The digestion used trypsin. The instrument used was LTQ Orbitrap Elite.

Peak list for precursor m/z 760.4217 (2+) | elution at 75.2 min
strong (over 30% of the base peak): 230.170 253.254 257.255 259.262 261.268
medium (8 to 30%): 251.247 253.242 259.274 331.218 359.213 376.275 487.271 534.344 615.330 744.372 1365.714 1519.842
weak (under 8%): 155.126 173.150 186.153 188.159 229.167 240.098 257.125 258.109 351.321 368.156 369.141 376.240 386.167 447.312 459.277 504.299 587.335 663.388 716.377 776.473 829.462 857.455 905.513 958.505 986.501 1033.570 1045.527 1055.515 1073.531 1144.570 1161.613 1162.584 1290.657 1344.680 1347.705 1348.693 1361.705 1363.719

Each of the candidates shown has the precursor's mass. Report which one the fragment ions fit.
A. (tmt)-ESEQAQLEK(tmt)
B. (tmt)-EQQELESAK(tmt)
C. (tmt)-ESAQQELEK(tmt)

Result: B, (tmt)-EQQELESAK(tmt). Matched b and y ions by option: 4 for A, 15 for B and 4 for C.

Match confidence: almost certain
What each peak is: tag ion at 230.170; b4 at 744.372; b1 at 359.213; a1 at 331.218; b2 at 487.271; y3 at 534.344; y1 at 376.275; prec at 1519.842; b3 at 615.330; a4 at 716.377; b6 at 986.501; b5 at 857.455; a3 at 587.335; y4 at 663.388; y2 at 447.312; y6 at 905.513; y5 at 776.473; a6 at 958.505; a2 at 459.277; b7 at 1073.531; a5 at 829.462; b8 at 1144.570; y7 at 1033.570; int. QQE-H2O at 368.156; int. QQE at 386.167; b7-H2O at 1055.515